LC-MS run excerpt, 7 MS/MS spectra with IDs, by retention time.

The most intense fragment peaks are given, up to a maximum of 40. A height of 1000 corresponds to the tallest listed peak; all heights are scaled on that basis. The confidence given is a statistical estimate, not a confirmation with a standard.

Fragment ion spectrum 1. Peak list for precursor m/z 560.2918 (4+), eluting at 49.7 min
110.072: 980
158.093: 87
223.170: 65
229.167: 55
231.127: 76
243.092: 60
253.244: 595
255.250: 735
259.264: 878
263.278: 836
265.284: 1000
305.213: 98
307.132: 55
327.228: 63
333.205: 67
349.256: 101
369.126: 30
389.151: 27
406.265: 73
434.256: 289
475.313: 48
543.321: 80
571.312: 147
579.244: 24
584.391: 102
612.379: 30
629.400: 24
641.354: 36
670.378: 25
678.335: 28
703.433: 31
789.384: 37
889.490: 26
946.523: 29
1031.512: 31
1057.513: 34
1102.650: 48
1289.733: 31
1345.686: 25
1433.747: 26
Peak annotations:
- b1, 434.256
- b2, 571.312
- b3, 670.378
- y1-17, 158.093
- a1, 406.265
- a2, 543.321
- immonium H, 110.072
- cleaved tag, 305.213
ID: [TMTpro]-EHVM[Oxidation]NEIDNNK[TMTpro]DR (very likely, 90%)
Molecular formula: C80[13C]14H154N24[15N]4O32S
Precursor mass error: +1.1 ppm
Backbone bonds with an ion: 3 of 12
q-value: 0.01
Neutral mass: 2237.138 Da
Order taken from the database: M4-R13

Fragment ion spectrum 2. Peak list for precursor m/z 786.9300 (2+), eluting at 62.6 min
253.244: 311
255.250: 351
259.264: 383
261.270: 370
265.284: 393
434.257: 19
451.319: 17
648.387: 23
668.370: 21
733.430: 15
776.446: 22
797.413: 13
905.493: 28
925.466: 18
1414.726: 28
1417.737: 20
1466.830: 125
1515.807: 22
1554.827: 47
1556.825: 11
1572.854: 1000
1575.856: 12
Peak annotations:
- y1, 451.319
- y3, 668.370
- y4, 797.413
- y5, 925.466
- b1, 434.257
- b3, 648.387
- b4, 776.446
- b5, 905.493
- parent, 1572.854
ID: [TMTpro]-ETLQEGC[Carbamidomethyl]K[TMTpro] (very likely, 90%)
Molecular formula: C54[13C]14H115N13[15N]4O22S
Precursor mass error: -1.3 ppm
Backbone bonds with an ion: 5 of 7
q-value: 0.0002
Source protein: Tetratricopeptide repeat domain 33 (Ttc33, G3HHG9)
Neutral mass: 1571.845 Da
Order taken from the database: T2-L3, G6-C7

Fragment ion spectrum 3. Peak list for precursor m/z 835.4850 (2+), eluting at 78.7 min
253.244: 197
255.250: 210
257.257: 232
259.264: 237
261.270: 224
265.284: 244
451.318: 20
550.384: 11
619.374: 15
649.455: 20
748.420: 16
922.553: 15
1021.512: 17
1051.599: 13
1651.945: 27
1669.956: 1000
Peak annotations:
- y1, 451.318
- y2, 550.384
- y3, 649.455
- y6, 922.553
- y7, 1051.599
- b4, 619.374
- b5, 748.420
- b8, 1021.512
- parent, 1669.956
ID: [TMTpro]-ASGVEGTDVVK[TMTpro] (very likely, 90%)
Molecular formula: C60[13C]14H126N14[15N]4O24
Precursor mass error: +0.7 ppm
Backbone bonds with an ion: 5 of 10
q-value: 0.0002
Neutral mass: 1668.955 Da
Order taken from the database: A1-V4, G6-D8

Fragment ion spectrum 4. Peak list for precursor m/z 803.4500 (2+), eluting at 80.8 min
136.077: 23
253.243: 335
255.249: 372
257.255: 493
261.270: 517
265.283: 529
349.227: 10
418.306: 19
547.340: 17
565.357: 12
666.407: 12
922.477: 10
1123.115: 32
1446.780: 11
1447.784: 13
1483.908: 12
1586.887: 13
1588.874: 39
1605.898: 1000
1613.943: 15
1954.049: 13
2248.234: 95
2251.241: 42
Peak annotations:
- y2, 565.357
- y3, 666.407
- b1, 418.306
- b2, 547.340
- b5-18, 922.477
- parent, 1605.898
- immonium Y, 136.077
ID: [TMTpro]-LEETYTNK[TMTpro] (very likely, 90%)
Molecular formula: C59[13C]14H118N12[15N]4O23
Precursor mass error: -3.3 ppm
Backbone bonds with an ion: 4 of 7
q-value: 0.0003
Neutral mass: 1604.885 Da
Order taken from the database: E3-Y5, N7-K8

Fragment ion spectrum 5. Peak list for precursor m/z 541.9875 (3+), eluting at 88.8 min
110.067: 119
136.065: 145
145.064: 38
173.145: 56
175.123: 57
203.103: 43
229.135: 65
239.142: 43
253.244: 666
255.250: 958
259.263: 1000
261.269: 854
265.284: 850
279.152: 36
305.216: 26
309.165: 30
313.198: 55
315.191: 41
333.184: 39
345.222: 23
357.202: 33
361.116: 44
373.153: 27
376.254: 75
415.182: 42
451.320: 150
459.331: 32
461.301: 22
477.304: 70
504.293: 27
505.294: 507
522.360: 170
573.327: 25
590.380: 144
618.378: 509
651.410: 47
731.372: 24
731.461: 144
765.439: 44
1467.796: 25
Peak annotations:
- y1, 451.320
- y2, 522.360
- y3, 651.410
- y4, 765.439
- b1, 376.254
- b2, 505.294
- b3, 618.378
- b4, 731.461
- a2, 477.304
- a3, 590.380
- cleaved tag, 305.216
ID: [TMTpro]-AELLQNEAK[TMTpro] (near certain, 99%)
Molecular formula: C59[13C]14H124N14[15N]4O22
Precursor mass error: -5.0 ppm
Backbone bonds with an ion: 8 of 8
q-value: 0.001
Neutral mass: 1622.941 Da
Order taken from the database: none

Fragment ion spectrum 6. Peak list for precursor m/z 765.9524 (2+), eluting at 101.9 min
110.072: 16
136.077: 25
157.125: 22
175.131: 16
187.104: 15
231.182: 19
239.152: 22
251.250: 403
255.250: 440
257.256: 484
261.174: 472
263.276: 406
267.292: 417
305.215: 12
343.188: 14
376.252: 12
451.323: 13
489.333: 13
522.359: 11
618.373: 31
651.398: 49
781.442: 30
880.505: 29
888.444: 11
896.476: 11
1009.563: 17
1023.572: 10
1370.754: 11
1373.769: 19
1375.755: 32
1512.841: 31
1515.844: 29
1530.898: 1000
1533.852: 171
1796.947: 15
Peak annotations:
- y1, 451.323
- y2, 522.359
- y3, 651.398
- b1, 376.252
- b2, 489.333
- b3, 618.373
- b4, 781.442
- b5, 880.505
- b6, 1009.563
- parent, 1530.898
- immonium Y, 136.077
- cleaved tag, 305.215
ID: [TMTpro]-ALEYVEAK[TMTpro] (very likely, 90%)
Molecular formula: C58[13C]14H117N11[15N]4O20
Precursor mass error: -3.1 ppm
Backbone bonds with an ion: 7 of 7
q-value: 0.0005
Neutral mass: 1529.890 Da
Order taken from the database: none

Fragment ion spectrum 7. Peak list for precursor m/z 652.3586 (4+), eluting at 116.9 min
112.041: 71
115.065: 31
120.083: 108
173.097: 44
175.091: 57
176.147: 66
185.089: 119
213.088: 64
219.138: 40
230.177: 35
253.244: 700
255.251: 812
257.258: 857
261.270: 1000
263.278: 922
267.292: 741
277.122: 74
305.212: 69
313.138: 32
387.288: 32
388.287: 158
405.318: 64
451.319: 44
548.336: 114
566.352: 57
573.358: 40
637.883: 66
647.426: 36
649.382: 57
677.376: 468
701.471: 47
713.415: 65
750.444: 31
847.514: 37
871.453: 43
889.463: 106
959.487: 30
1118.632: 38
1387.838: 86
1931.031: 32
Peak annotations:
- y1, 451.319
- y2, 566.352
- y3, 713.415
- y4^2, 573.358
- y5^2, 637.883
- y6, 1387.838
- b3, 677.376
- y2-18, 548.336
- b5-17, 871.453
- a3, 649.382
- immonium F, 120.083
- cleaved tag, 305.212
ID: [Acetyl]-SDK[TMTpro]PNMAEIEK[TMTpro]FDK[TMTpro] (very likely, 90%)
Molecular formula: C97[13C]21H191N21[15N]6O35S
Precursor mass error: -7.3 ppm
Backbone bonds with an ion: 7 of 13
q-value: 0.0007
Source protein: Thymosin beta (LOC118239413, A0A9J7K297)
Neutral mass: 2605.405 Da
Order taken from the database: S1-K3, P4-E8

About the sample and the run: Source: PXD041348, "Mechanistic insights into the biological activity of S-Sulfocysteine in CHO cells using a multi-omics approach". Sample organism: Cricetulus griseus. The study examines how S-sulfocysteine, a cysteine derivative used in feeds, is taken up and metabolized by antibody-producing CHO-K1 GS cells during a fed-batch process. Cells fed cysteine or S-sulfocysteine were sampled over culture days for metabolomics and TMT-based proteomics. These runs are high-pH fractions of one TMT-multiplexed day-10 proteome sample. The sample: run type: fraction series; strain: CHO-K1 GS; material: cells; extract: tryptic peptides, high pH reversed-phase fraction; fraction: fraction 2. Proteins were proteolysed with trypsin. The spectra were recorded on timsTOF Pro.